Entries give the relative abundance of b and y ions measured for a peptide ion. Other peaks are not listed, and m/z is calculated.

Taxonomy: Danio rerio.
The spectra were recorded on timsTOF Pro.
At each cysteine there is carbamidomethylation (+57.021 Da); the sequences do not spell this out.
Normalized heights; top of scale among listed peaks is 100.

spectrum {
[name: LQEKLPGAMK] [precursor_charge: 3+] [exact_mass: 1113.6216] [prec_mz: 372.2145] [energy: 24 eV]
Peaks
242.150=4.7 b2
278.153=50.2 y2
349.190=30.4 y3
371.193=24.1 b3
372.725=30.4 y7^2
406.212=29.3 y4
437.247=29.3 y8^2
499.287=9.9 b4
501.276=21.5 y9^2
503.265=100.0 y5
612.372=30.9 b5
616.349=18.3 y6
744.444=5.8 y7
873.486=16.7 y8
}

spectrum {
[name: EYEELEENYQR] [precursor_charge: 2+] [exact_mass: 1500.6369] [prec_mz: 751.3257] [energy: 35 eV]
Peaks
293.113=81.8 b2
303.178=55.7 y2
422.156=37.5 b3
466.241=78.4 y3
551.198=100.0 b4
580.284=63.6 y4
664.282=70.5 b5
709.326=73.9 y5
793.325=12.5 b6
838.369=59.1 y6
951.453=53.4 y7
1080.496=26.1 y8
1209.538=23.9 y9
}

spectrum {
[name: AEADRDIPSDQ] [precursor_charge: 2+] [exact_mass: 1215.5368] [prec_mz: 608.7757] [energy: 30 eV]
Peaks
201.087=9.1 b2
262.103=36.7 y2
349.135=25.8 y3
446.188=100.0 y4
543.252=14.6 b5
559.272=7.6 y5
658.279=38.5 b6
771.363=8.0 b7
830.400=21.5 y7
868.416=13.5 b8
945.427=8.7 y8
955.448=3.6 b9
1016.464=40.4 y9
1070.475=13.8 b10
1145.507=6.9 y10
}

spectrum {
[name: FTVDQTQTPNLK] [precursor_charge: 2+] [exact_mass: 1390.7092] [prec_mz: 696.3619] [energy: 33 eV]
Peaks
249.123=62.9 b2
374.240=70.9 y3
463.219=51.6 b4
471.293=100.0 y4
572.340=90.3 y5
591.277=54.8 b5
692.325=41.9 b6
700.399=43.6 y6
801.446=80.7 y7
921.431=33.9 b8
929.505=40.3 y8
1044.532=30.6 y9
1143.600=53.2 y10
}

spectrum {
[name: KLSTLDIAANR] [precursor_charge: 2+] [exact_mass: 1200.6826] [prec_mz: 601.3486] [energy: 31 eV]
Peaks
242.186=33.3 b2
289.162=45.4 y2
329.218=35.2 b3
360.199=50.0 y3
430.266=8.3 b4
431.236=92.6 y4
543.350=33.3 b5
544.320=44.4 y5
658.377=9.3 b6
659.347=31.5 y6
771.461=23.1 b7
772.431=43.5 y7
842.498=29.6 b8
873.479=62.1 y8
913.535=25.0 b9
960.511=100.0 y9
1073.595=36.1 y10
}

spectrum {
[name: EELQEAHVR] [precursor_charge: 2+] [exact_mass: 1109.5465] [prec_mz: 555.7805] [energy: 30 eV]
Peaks
259.092=100.0 b2
274.187=94.9 y2
372.177=27.9 b3
411.246=45.6 y3
482.283=91.2 y4
500.235=60.7 b4
611.326=62.0 y5
629.278=60.7 b5
739.385=27.9 y6
837.374=77.2 b7
852.469=60.7 y7
936.442=13.9 b8
981.511=48.1 y8
}

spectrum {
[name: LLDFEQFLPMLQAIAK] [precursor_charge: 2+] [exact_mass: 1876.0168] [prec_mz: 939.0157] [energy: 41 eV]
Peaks
218.150=3.2 y2
227.175=5.5 b2
331.234=3.5 y3
342.202=100.0 b3
402.271=37.9 y4
489.271=51.0 b4
530.330=24.8 y5
618.313=30.0 b5
643.414=14.0 y6
746.372=13.7 b6
774.454=12.0 y7
871.507=10.5 y8
893.440=26.2 b7
984.591=11.7 y9
1006.524=16.0 b8
1131.659=22.7 y10
1259.718=2.6 y11
1347.702=9.9 b11
1388.761=3.8 y12
}

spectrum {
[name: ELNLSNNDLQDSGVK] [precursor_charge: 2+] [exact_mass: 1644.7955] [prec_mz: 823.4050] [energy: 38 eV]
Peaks
243.134=87.7 b2
303.203=58.4 y3
357.177=35.4 b3
390.235=63.1 y4
505.262=100.0 y5
633.320=98.4 y6
671.336=29.2 b6
746.404=13.8 y7
861.431=63.1 y8
975.474=36.9 y9
1089.517=32.3 y10
1176.549=58.4 y11
1289.633=41.5 y12
}

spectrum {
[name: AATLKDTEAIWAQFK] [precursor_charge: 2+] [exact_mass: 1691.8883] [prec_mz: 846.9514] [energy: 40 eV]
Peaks
244.129=60.0 b3
294.181=65.8 y2
357.213=39.2 b4
422.240=77.5 y3
485.308=41.7 b5
493.277=100.0 y4
600.335=92.5 b6
679.356=66.7 y5
701.383=39.2 b7
792.440=30.0 y6
830.425=8.3 b8
863.477=50.8 y7
901.463=7.5 b9
992.520=28.3 y8
1014.547=55.0 b10
1093.568=45.8 y9
1200.626=7.5 b11
1208.595=58.3 y10
1271.663=30.8 b12
1336.690=8.3 y11
1399.722=20.0 b13
1449.774=18.3 y12
}